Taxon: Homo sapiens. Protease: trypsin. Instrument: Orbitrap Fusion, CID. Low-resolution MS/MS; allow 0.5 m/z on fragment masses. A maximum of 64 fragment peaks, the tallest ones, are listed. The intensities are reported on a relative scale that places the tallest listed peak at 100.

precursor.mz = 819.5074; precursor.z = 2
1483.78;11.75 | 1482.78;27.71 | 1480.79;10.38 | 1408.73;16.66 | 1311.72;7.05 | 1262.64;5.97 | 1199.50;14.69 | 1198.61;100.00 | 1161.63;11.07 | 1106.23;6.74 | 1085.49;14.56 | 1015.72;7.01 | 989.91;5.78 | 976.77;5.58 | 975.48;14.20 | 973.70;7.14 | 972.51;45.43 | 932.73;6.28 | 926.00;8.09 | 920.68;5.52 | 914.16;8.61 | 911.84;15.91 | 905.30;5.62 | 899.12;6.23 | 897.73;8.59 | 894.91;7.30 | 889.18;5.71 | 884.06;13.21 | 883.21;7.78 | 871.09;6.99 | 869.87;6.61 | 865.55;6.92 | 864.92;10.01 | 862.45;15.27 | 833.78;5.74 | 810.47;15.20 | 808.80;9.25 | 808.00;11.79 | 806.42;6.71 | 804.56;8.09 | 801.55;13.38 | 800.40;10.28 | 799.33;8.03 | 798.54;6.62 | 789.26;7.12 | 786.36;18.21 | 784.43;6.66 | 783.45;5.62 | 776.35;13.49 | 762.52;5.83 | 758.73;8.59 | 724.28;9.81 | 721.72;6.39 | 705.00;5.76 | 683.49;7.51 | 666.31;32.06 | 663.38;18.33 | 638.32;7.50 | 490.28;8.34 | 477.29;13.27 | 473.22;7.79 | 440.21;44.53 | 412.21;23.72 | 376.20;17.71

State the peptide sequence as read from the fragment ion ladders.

Converting the precursor at m/z 819.5074 (2+) to neutral mass gives 1637.000 Da.

y series, read from the C-terminus, starting from water plus a proton (19.018):
y1 376.20: +357.18 = K(+229.16)
y2 477.29: +101.09 = T
y3 663.38: +186.09 = W
y4 776.35: +112.97 = L/I
y6 972.51: +196.16 = a gap consistent with P + V
y8 1198.61: +226.10 = a gap consistent with E + P, or L/I + L/I
y9 1311.72: +113.11 = L/I
Delta mass, final y ion to intact peptide (MH+): 326.29 = P with the terminal +229.16

b ions: N-terminus first, starting mass one proton (1.007):
b2 440.21: +439.20 = a gap consistent with L/I + P, after taking off the terminal +229.16
b4 666.31: +226.10 = a gap consistent with E + P, or L/I + L/I
b6 862.45: +196.14 = a gap consistent with P + V
b7 975.48: +113.03 = L/I
b8 1161.63: +186.15 = W
b9 1262.64: +101.01 = T
Spacing between the final b ion and MH+ minus water: 357.36 = K(+229.16)

Result: (+229.16)-PL[gap 226.10][gap 196.14]LWTK(+229.16), incomplete where a mass is shown. Mass does not tell L from I, so L stands for either.

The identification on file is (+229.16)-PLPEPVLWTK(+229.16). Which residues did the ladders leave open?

226.10: PE, 226.095 by calculation
196.14: PV, 196.121 by calculation
Total: 1636.996 Da calculated, 1637.000 Da from the precursor.

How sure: near certain
Annotated peaks:
376.20	y1
412.21	a2
440.21	b2
477.29	y2
638.32	a4
663.38	y3
666.31	b4
776.35	y4
810.47	parent-H2O²⁺
862.45	b6
972.51	y6
973.70	y6+i
975.48	b7
1161.63	b8
1198.61	y8
1199.50	y8+i
1262.64	b9
1311.72	y9